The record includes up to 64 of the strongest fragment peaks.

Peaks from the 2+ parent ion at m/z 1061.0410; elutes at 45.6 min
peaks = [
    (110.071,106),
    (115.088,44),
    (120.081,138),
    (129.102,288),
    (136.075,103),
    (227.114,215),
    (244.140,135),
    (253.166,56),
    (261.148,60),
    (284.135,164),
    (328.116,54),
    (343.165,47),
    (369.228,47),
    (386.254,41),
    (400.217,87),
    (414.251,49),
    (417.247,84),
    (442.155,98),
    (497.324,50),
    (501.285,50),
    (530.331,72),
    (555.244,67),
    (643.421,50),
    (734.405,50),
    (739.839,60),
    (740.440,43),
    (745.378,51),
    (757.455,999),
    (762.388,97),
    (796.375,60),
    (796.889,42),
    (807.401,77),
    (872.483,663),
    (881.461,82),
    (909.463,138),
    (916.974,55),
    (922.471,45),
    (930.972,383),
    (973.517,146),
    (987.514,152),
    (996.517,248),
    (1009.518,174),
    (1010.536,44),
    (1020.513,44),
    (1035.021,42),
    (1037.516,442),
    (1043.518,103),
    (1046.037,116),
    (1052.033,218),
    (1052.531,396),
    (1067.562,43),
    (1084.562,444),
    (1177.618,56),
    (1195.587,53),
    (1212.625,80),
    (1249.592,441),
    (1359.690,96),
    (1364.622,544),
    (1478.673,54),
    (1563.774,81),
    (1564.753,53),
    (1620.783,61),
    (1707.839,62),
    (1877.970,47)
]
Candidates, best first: {"SRGLSGGFFQPDDNLLRLE": "99%"}
Mods: none | Molecular formula: C93H145N27O30 | Calculated monoisotopic mass: 2120.0651 Da | Precursor error: +1.1 ppm | Share of listed intensity explained: 80% | Order not fixed by the main ion series: S1-R2, G3-L4, G7-F8, L18-E19
Peak annotations: 120.081: Imm-F | 227.114: b2-NH3 | 244.140: b2 | 261.148: y2 | 284.135: b3-NH3 | 328.116: internal PDD | 386.254: a4 | 400.217: y3-NH3 | 414.251: b4 | 417.247: y3 | 442.155: internal PDDN | 497.324: internal NLLR | 501.285: b5 | 530.331: y4 | 555.244: internal PDDNL | 643.421: y5 | 739.839: b14 2+ | 740.440: y6-NH3 | 745.378: b8-NH3 | 757.455: y6 | 762.388: b8 | 796.375: b15 2+ | 872.483: y7 | 881.461: a9 | 909.463: b9 | 922.471: b17-NH3 2+ | 930.972: b17 2+ | 987.514: y8 | 1009.518: a10 | 1037.516: b10 | 1052.033: precursor-H2O 2+ | 1052.531: precursor-NH3 2+ | 1084.562: y9 | 1195.587: y10-NH3 | 1212.625: y10 | 1249.592: b12 | 1359.690: y11 | 1364.622: b13 | 1478.673: b14 | 1563.774: y13 | 1620.783: y14 | 1707.839: y15 | 1877.970: y17

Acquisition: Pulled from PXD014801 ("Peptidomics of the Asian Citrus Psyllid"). Sample from Diaphorina citri. No protease step here; the peptides were measured undigested. Acquisition instrument: Orbitrap Fusion Lumos.